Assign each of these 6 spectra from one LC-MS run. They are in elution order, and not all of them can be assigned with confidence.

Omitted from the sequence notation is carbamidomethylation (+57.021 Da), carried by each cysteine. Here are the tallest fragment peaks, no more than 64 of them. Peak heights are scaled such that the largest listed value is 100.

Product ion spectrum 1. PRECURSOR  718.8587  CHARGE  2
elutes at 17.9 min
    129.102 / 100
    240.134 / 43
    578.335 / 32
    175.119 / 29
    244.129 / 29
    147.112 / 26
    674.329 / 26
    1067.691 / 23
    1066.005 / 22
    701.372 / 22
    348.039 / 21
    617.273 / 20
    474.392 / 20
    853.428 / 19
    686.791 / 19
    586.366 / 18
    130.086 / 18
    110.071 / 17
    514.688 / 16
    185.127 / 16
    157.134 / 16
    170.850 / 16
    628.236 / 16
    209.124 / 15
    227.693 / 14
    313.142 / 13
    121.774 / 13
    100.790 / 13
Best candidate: none found

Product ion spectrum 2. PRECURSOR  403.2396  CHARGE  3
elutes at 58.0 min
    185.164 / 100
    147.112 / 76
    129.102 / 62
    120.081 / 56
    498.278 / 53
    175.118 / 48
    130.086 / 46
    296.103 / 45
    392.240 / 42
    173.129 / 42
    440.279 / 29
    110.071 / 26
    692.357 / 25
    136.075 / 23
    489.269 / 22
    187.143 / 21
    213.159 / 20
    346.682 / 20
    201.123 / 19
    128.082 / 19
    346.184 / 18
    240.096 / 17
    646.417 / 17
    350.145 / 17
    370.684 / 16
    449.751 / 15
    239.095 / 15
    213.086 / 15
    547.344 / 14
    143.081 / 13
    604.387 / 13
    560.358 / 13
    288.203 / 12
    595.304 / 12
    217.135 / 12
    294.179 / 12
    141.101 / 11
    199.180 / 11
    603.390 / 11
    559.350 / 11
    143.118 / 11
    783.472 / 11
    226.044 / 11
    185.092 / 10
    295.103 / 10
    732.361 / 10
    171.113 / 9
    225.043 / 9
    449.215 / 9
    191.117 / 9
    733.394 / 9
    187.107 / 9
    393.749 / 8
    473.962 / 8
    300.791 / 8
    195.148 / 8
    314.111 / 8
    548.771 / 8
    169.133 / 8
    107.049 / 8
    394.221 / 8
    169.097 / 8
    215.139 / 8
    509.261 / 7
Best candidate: VLPDHVTLSVK - 95%
Precursor error: -0.2 ppm
Fragment ions:
    185.164 / 100 (a2+)
    147.112 / 76 (y1+)
    129.102 / 62 (y1-H2O+)
    120.081 / 56 (unassigned)
    498.278 / 53 (y9++)
    175.118 / 48 (unassigned)
    130.086 / 46 (y1-NH3+)
    296.103 / 45 (unassigned)
    392.240 / 42 (y7++)
    173.129 / 42 (unassigned)
    440.279 / 29 (unassigned)
    110.071 / 26 (imm(H))
    692.357 / 25 (unassigned)
    136.075 / 23 (unassigned)
    489.269 / 22 (y9-H2O++)
    187.143 / 21 (unassigned)
    213.159 / 20 (b2+)
    346.682 / 20 (unassigned)
    201.123 / 19 (unassigned)
    128.082 / 19 (unassigned)
    346.184 / 18 (unassigned)
    240.096 / 17 (unassigned)
    646.417 / 17 (y6+)
    350.145 / 17 (PDH internal)
    370.684 / 16 (unassigned)
    449.751 / 15 (y8++)
    239.095 / 15 (unassigned)
    213.086 / 15 (unassigned)
    547.344 / 14 (y5+)
    143.081 / 13 (unassigned)
    604.387 / 13 (unassigned)
    560.358 / 13 (unassigned)
    288.203 / 12 (unassigned)
    595.304 / 12 (unassigned)
    217.135 / 12 (unassigned)
    294.179 / 12 (unassigned)
    141.101 / 11 (unassigned)
    199.180 / 11 (unassigned)
    603.390 / 11 (unassigned)
    559.350 / 11 (unassigned)
    143.118 / 11 (unassigned)
    783.472 / 11 (y7+)
    226.044 / 11 (unassigned)
    185.092 / 10 (unassigned)
    295.103 / 10 (unassigned)
    732.361 / 10 (unassigned)
    171.113 / 9 (unassigned)
    225.043 / 9 (unassigned)
    449.215 / 9 (PDHV internal)
    191.117 / 9 (unassigned)
    733.394 / 9 (unassigned)
    187.107 / 9 (unassigned)
    393.749 / 8 (unassigned)
    473.962 / 8 (unassigned)
    300.791 / 8 (unassigned)
    195.148 / 8 (b2-H2O+)
    314.111 / 8 (unassigned)
    548.771 / 8 (unassigned)
    169.133 / 8 (unassigned)
    107.049 / 8 (unassigned)
    394.221 / 8 (unassigned)
    169.097 / 8 (unassigned)
    215.139 / 8 (y4-NH3++)
    509.261 / 7 (unassigned)

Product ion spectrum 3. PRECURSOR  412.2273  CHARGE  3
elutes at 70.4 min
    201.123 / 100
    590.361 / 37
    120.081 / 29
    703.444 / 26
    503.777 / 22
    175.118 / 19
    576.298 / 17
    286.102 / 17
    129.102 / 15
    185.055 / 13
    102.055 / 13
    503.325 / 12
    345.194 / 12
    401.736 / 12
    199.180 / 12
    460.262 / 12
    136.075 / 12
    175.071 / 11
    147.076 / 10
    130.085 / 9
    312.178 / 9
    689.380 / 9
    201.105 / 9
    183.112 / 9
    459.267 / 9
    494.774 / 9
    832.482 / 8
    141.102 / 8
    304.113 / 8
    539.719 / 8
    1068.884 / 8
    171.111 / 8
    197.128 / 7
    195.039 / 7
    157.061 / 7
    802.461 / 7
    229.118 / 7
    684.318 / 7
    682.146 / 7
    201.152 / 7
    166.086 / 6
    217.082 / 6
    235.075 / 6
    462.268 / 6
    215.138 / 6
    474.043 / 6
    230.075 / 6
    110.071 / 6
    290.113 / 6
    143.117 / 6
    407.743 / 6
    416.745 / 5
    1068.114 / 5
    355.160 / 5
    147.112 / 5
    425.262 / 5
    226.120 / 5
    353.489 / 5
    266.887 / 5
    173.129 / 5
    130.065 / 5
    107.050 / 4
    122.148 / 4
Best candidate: DLSSELSSLRK - 98%
Precursor error: +2.9 ppm
Fragment ions:
    201.123 / 100 (a2+)
    590.361 / 37 (y5+)
    120.081 / 29 (unassigned)
    703.444 / 26 (y6+)
    503.777 / 22 (y9++)
    175.118 / 19 (unassigned)
    576.298 / 17 (unassigned)
    286.102 / 17 (SSE-H2O internal)
    129.102 / 15 (y1-H2O+)
    185.055 / 13 (unassigned)
    102.055 / 13 (imm(E))
    503.325 / 12 (y4+)
    345.194 / 12 (unassigned)
    401.736 / 12 (unassigned)
    199.180 / 12 (unassigned)
    460.262 / 12 (y8++)
    136.075 / 12 (unassigned)
    175.071 / 11 (unassigned)
    147.076 / 10 (unassigned)
    130.085 / 9 (y1-NH3+)
    312.178 / 9 (unassigned)
    689.380 / 9 (unassigned)
    201.105 / 9 (unassigned)
    183.112 / 9 (unassigned)
    459.267 / 9 (unassigned)
    494.774 / 9 (y9-H2O++)
    832.482 / 8 (y7+)
    141.102 / 8 (unassigned)
    304.113 / 8 (SSE internal)
    539.719 / 8 (unassigned)
    1068.884 / 8 (unassigned)
    171.111 / 8 (unassigned)
    197.128 / 7 (unassigned)
    195.039 / 7 (unassigned)
    157.061 / 7 (unassigned)
    802.461 / 7 (unassigned)
    229.118 / 7 (b2+)
    684.318 / 7 (unassigned)
    682.146 / 7 (unassigned)
    201.152 / 7 (unassigned)
    166.086 / 6 (unassigned)
    217.082 / 6 (unassigned)
    235.075 / 6 (unassigned)
    462.268 / 6 (unassigned)
    215.138 / 6 (unassigned)
    474.043 / 6 (unassigned)
    230.075 / 6 (unassigned)
    110.071 / 6 (unassigned)
    290.113 / 6 (unassigned)
    143.117 / 6 (unassigned)
    407.743 / 6 (y7-H2O++)
    416.745 / 5 (y7++)
    1068.114 / 5 (unassigned)
    355.160 / 5 (unassigned)
    147.112 / 5 (y1+)
    425.262 / 5 (unassigned)
    226.120 / 5 (unassigned)
    353.489 / 5 (unassigned)
    266.887 / 5 (unassigned)
    173.129 / 5 (unassigned)
    130.065 / 5 (unassigned)
    107.050 / 4 (unassigned)
    122.148 / 4 (unassigned)

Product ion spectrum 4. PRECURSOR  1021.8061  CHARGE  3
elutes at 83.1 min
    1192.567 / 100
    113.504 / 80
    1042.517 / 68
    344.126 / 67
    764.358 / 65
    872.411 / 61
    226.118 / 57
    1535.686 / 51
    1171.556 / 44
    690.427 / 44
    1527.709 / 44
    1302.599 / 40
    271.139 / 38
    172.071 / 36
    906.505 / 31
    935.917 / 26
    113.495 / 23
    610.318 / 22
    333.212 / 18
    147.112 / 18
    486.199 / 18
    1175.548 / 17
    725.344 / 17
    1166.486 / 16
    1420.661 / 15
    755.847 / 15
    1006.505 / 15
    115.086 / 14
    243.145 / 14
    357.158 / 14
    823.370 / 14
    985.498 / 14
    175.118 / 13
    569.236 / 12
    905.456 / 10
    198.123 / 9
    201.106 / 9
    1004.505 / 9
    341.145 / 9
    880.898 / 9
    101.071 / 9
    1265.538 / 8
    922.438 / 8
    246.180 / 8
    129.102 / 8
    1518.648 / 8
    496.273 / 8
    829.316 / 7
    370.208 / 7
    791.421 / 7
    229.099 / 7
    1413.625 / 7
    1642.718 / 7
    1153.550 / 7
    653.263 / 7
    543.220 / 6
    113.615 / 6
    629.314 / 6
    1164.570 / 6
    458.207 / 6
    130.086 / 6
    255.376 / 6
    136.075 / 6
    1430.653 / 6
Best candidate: no confident match

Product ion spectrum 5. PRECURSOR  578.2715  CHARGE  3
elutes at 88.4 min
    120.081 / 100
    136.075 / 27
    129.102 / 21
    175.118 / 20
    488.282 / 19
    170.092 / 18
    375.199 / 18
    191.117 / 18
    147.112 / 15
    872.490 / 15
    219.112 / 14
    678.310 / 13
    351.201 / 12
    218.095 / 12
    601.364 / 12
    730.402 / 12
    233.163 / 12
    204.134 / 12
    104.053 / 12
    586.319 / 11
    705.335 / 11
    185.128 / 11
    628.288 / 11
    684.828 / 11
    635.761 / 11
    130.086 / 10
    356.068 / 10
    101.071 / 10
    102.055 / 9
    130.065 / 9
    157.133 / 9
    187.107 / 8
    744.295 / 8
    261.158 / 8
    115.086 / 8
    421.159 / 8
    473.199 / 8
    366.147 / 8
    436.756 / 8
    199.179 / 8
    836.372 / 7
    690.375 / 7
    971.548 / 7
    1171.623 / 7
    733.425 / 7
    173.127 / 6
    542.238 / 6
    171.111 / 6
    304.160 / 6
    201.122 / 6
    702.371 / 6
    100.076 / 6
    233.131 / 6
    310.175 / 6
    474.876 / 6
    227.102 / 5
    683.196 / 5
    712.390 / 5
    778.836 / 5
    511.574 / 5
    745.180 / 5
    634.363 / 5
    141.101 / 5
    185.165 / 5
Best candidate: no confident match

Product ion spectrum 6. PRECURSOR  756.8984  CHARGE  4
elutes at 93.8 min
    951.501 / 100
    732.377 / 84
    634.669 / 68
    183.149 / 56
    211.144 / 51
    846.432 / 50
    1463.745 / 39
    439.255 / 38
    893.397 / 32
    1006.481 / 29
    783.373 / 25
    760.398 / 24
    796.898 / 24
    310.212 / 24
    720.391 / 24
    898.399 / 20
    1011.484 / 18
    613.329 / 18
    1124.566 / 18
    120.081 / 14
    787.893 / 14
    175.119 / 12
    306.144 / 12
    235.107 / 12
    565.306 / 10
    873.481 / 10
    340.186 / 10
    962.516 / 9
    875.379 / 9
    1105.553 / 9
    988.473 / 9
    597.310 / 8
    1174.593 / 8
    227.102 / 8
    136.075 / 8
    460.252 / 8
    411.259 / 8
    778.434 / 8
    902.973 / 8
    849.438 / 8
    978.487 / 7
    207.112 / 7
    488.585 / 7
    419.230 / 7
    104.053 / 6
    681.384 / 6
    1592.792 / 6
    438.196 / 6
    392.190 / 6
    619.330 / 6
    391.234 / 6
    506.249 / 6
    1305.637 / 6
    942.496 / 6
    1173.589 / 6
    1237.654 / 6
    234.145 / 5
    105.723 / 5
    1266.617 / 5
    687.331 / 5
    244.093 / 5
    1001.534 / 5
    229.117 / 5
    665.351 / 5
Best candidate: unknown

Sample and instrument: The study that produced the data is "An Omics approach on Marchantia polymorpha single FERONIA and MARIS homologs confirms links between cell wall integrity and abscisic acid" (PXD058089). The material is from Marchantia polymorpha. The sample: run type: fraction series; material: thallus with rhizoids; pooled conditions: Tak-1, Tak-2, Mpfer-1, Mpmri-1; extract: strong cation exchange fractionation; fraction: SCX fraction 8. Enzyme: trypsin. Fragmentation: HCD; instrument: Q Exactive Plus.